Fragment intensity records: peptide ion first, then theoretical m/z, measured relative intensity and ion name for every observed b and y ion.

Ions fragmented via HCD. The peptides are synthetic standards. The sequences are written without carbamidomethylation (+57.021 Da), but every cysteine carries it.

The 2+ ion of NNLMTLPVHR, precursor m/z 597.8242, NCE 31
175.119 (14) y1
229.093 (92) b2
312.178 (7) y2
342.177 (64) b3
411.246 (2) y3
427.239 (2) y7++
473.218 (3) b4
483.781 (3) y8++
508.299 (83) y4
540.803 (1) y9++
574.265 (3) b5
621.383 (28) y5
722.431 (91) y6
853.471 (100) y7
966.555 (32) y8

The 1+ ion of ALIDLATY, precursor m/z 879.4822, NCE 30
182.081 (3) y1
185.128 (40) b2
283.129 (16) y2
298.213 (13) b3
413.239 (100) b4
526.324 (19) b5
597.361 (14) b6
698.408 (6) b7

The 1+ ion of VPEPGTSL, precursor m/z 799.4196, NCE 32
197.128 (7) b2
320.182 (4) y3
326.171 (5) b3
474.256 (100) y5
581.293 (4) b6
603.298 (4) y6
668.325 (4) b7
700.351 (12) y7

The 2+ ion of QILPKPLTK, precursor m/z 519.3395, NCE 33
147.113 (18) y1
242.150 (29) b2
248.160 (22) y2
342.226 (31) y6++
355.234 (7) b3
361.245 (3) y3
398.768 (10) y7++
446.287 (3) b8++
458.297 (97) y4
586.392 (13) y5
683.445 (100) y6
796.529 (51) y7
891.566 (1) b8
909.613 (3) y8

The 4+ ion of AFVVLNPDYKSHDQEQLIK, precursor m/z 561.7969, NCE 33
147.113 (24) y1
219.113 (57) b2
260.197 (16) y2
318.181 (14) b3
373.281 (4) y3
463.577 (2) y11+++
501.340 (4) y4
534.270 (39) y13+++
549.283 (6) y9++
572.285 (10) y14+++
613.330 (2) y10++
630.382 (2) y5
694.862 (39) y11++
752.376 (16) y12++
758.441 (12) y6
800.902 (100) y13++
857.923 (33) y14++
873.468 (11) y7
914.465 (25) y15++
964.000 (6) y16++
1010.527 (8) y8
1097.559 (20) y9
1225.654 (6) y10

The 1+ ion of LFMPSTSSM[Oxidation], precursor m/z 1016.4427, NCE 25
253.085 (2) y2
261.160 (5) b2
340.117 (2) y3
392.200 (2) b3
441.165 (5) y4
489.253 (1) b4
528.197 (1) y5
576.285 (1) b5
625.250 (100) y6
677.333 (4) b6
756.290 (27) y7
764.365 (4) b7
851.397 (2) b8
903.359 (1) y8

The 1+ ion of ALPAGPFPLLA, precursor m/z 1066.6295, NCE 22
410.240 (2) b5
413.276 (9) y4
507.293 (2) b6
654.361 (30) b7
657.397 (14) y6
714.419 (27) y7
751.414 (2) b8
785.456 (2) y8
864.498 (19) b9
882.508 (100) y9
977.582 (34) b10

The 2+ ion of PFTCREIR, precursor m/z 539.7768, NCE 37
175.119 (66) y1
245.128 (24) b2
287.177 (2) y4++
288.203 (100) y2
346.176 (6) b3
367.192 (3) y5++
396.179 (4) b6++
417.246 (10) y3
417.716 (8) y6++
491.250 (10) y7++
506.207 (2) b4
662.308 (19) b5
733.377 (2) y5
791.350 (45) b6
834.425 (5) y6
904.435 (12) b7
981.493 (3) y7

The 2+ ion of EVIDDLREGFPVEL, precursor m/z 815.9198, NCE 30
132.102 (13) y1
229.118 (48) b2
261.145 (18) y2
342.202 (3) b3
360.213 (5) y3
457.266 (51) y4
514.256 (7) b9++
587.791 (4) b10++
604.334 (4) y5
636.317 (7) b11++
685.340 (7) b6
841.441 (7) b7
970.484 (5) b8
1027.505 (14) b9
1059.583 (13) y9
1174.574 (100) b10
1271.627 (7) b11
1289.637 (19) y11
1370.695 (26) b12
1402.721 (23) y12
1499.738 (3) b13

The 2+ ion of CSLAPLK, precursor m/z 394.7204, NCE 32
147.113 (42) y1
248.070 (17) b2
260.197 (17) y2
357.250 (100) y3
361.154 (20) b3
428.287 (46) y4
432.191 (14) b4
529.244 (2) b5
541.371 (16) y5
628.403 (22) y6

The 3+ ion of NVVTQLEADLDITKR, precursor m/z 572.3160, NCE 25
214.119 (17) b2
313.187 (5) b3
530.785 (3) y9++
587.327 (5) y10++
632.373 (1) y5
651.357 (6) y11++
701.880 (36) y12++
745.457 (2) y6
751.415 (100) y13++
800.949 (2) y14++
860.484 (1) y7
931.521 (3) y8
1060.563 (3) y9
1173.647 (2) y10